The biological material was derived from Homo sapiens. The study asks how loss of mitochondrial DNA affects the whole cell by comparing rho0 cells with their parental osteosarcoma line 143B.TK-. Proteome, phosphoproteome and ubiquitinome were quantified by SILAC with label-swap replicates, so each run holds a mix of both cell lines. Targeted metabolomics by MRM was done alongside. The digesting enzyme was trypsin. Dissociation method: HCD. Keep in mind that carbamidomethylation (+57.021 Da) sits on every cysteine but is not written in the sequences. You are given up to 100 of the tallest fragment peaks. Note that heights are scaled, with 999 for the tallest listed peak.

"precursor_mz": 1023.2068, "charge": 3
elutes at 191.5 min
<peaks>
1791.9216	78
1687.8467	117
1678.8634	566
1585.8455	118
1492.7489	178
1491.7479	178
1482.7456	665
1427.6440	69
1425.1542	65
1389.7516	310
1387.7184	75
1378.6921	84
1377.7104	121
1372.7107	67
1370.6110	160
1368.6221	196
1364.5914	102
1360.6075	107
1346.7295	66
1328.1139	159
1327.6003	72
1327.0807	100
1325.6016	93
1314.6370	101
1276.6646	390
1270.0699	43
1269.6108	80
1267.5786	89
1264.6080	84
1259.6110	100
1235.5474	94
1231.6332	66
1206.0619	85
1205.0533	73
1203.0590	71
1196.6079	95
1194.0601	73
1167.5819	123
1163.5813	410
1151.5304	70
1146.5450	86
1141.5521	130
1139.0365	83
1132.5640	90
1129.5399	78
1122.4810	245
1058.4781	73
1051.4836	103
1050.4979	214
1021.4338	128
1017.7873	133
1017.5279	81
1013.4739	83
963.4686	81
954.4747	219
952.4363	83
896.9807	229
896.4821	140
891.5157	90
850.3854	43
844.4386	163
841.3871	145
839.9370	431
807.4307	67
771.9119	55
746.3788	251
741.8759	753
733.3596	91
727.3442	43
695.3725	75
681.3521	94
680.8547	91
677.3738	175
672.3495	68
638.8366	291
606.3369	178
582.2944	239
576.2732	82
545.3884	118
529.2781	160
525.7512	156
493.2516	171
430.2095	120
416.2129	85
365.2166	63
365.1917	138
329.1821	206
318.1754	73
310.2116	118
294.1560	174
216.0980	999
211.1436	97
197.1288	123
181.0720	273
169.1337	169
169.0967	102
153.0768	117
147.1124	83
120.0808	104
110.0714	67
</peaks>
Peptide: (+43.01)-HIAQLAGNSDLILPVPAFNVINGGSHAGNK
Certainty: confident
Error: -0.4 ppm
Share of listed intensity explained: 56%
Bond coverage: 17 of 29
Protein: Gamma-enolase (ENO2, P09104)
Organism: Homo sapiens
Precursor neutral mass: 3066.599 Da
Order not fixed by the main ion series: G7-D10, P14-V15, P16-F18, N19-V20, G23-A27, G28-N29
Interpreted peaks:
741.8759,y(15)²⁺
1482.7456,y(15)
1678.8634,y(17)
839.9370,y(17)²⁺
1163.5813,b(11)
1276.6646,b(12)
1389.7516,b(13)
638.8366,b(12)²⁺
181.0720,b(1)
582.2944,b(11)²⁺
896.9807,y(18)²⁺ iso1
954.4747,y(10)
1050.4979,b(10)
606.3369,b(5)
677.3738,b(6)
294.1560,b(2)
493.2516,b(4)
169.1337,PV-CO internal
529.2781,PAFNV internal
525.7512,b(10)²⁺
841.3871,y(9)
896.4821,y(18)²⁺
365.1917,b(3)
1167.5819,y(12)
197.1288,PV internal
430.2095,PAFN internal
310.2116,LPV internal
153.0768,a(1)
120.0808,immonium F
169.0967,PA internal
211.1436,LP internal
733.3596,y(15)-NH3²⁺
1146.5450,b(11)-NH3
416.2129,b(8)-NH3²⁺
147.1124,y(1)
1017.5279,parent-NH3³⁺
695.3725,b(13)²⁺
1387.7184,y(28)²⁺
318.1754,y(3)
110.0714,immonium H
1372.7107,b(13)-NH3
1231.6332,y(25)²⁺
365.2166,PVPA internal
727.3442,y(8)